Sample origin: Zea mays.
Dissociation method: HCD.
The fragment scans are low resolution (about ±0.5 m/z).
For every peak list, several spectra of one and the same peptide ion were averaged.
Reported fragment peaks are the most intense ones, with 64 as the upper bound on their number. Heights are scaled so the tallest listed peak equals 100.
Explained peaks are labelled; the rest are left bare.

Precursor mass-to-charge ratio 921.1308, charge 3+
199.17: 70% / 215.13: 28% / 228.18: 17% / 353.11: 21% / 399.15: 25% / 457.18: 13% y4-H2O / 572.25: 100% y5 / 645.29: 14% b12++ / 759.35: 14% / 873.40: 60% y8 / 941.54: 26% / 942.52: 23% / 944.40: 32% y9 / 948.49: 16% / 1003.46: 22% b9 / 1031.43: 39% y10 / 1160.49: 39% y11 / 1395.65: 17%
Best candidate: YEIVNGVVEVEGITVESAAETPAEQK
Est. probability: 60%
Also possible: another sequence or form - 40%